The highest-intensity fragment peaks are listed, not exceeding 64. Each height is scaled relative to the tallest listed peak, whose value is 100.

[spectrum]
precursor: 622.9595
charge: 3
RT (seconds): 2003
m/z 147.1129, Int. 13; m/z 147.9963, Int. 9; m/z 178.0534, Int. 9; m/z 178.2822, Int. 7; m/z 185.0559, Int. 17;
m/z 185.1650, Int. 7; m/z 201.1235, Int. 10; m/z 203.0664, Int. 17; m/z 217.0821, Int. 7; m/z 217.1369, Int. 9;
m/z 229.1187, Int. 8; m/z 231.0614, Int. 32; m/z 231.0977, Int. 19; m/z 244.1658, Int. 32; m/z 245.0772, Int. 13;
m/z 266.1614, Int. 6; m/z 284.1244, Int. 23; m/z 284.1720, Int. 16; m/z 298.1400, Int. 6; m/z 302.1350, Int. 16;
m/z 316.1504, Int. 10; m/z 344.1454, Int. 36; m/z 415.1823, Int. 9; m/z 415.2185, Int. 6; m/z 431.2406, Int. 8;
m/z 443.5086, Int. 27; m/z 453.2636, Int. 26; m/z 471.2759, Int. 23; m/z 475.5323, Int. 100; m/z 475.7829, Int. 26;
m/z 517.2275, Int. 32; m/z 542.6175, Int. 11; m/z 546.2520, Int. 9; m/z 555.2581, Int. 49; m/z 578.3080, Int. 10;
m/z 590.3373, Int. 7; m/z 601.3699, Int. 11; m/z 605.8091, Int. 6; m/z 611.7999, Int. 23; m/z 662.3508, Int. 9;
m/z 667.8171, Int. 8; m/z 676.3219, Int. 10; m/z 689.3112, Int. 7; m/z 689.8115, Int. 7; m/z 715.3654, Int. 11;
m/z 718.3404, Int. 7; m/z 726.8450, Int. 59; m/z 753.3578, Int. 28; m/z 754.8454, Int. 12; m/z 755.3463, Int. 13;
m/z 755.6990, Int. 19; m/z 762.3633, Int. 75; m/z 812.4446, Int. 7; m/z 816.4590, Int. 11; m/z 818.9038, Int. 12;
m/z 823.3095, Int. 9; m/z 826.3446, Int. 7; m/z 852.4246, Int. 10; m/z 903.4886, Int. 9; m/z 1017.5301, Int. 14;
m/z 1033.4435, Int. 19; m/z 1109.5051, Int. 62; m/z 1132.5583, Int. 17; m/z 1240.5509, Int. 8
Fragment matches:
y12++ 762.3633
y8 1109.5051
y11++ 726.8450
y8++ 555.2581
b3 344.1454
b2 231.0614
y12-H2O++ 753.3578
y9++ 611.7999
int(ATE-H2O) 284.1244
int(TE) 231.0977
a2 203.0664
int(ATE) 302.1350
y2 284.1720
y1 147.1129
y13++ 818.9038
y5 715.3654
y10++ 676.3219
y6 852.4246
int(DI-CO) 201.1235
y4 578.3080
a3 316.1504
b4 415.1823
y3 431.2406
int(DI) 229.1187
int(PC(+57.02)HHFF) 826.3446
y2-H2O 266.1614
int(IATE) 415.2185
Shortlist:
#1 DDIATELPC(+57.02)HHFFHK - very strong
Molecular formula: C84H119N23O24S | Calculated mass: 1865.8519 Da | Mass error: +2.6 ppm | Share of listed intensity explained: 51% | Bond coverage: 12 of 14 | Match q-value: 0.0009

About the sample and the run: Species listed for the study: Homo sapiens and Mus musculus. The sample: genotype: JMJD5 wild type. Protease: trypsin. Instrument: Orbitrap Fusion Lumos, HCD.